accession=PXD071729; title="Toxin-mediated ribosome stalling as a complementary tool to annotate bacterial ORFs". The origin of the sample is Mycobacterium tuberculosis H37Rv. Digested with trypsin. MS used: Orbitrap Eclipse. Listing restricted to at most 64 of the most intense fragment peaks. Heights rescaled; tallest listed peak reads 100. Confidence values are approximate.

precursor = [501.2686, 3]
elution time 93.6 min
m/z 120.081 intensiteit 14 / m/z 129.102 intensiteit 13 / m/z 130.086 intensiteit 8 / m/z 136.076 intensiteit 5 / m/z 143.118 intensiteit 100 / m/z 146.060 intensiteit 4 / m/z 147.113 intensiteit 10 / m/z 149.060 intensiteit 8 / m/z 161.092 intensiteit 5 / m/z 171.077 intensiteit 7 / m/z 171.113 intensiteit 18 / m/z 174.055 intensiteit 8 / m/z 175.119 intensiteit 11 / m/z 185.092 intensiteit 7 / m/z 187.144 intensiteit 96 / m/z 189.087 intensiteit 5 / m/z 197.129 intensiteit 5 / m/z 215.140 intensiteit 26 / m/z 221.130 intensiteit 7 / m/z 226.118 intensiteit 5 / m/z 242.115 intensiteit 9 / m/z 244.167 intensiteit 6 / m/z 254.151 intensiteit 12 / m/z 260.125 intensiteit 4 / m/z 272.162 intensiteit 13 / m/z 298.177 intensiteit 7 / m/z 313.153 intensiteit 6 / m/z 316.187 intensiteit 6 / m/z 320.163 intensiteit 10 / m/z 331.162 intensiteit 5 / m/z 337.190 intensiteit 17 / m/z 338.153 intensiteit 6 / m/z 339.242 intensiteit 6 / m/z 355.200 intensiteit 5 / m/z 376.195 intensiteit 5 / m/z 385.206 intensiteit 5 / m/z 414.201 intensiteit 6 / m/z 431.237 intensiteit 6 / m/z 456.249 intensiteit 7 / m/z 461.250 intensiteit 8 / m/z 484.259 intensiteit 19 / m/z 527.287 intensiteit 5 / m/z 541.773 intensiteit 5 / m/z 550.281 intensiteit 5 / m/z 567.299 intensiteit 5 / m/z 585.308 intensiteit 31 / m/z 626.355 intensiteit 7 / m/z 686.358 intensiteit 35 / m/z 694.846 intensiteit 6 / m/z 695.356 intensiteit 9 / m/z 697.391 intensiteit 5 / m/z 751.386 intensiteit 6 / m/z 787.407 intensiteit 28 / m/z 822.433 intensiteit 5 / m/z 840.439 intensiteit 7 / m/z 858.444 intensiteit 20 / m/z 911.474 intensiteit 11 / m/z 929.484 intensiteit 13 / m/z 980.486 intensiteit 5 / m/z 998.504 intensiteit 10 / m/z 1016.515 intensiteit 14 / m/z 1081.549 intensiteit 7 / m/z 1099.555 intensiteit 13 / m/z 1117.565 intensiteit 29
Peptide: GITITSAATTTFW[Trp->Kynurenin]K (0.90)
Mods: oxidation to kynurenine on W13
Precursor mass error: +1.0 ppm
Matched intensity: 81%
Bond coverage: 12 of 13
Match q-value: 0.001
Protein's organism: Mycobacterium tuberculosis
Measured neutral mass: 1500.784 Da
Order not fixed by the main ion series: G1-I2
Interpreted peaks:
ion	m/z
y1	147.113
y2	337.190
y3	484.259
y4	585.308
y5	686.358
y6	787.407
y7	858.444
y8	929.484
y9	1016.515
y10	1117.565
b2	171.113
b3	272.162
y1-H2O	129.102
y1-NH3	130.086
y2-NH3	320.163
y4-H2O	567.299
y6-H2O++	385.206
y7-H2O	840.439
y8-H2O	911.474
y9-H2O	998.504
y10-H2O	1099.555
y10-H2O++	550.281
b3-H2O	254.151
b7-H2O	626.355
b8-H2O	697.391
a2	143.118
a3	244.167
internal TS-CO	161.092
internal TS-H2O	171.077
internal IT-CO	187.144
internal TS	189.087
internal IT-H2O	197.129
internal IT	215.140
internal TSA-H2O	242.115
internal TSA	260.125
internal TIT-H2O	298.177
internal TIT	316.187
internal TSAA	331.162
internal FW[Trp->Kynurenin]	338.153
imm(F)	120.081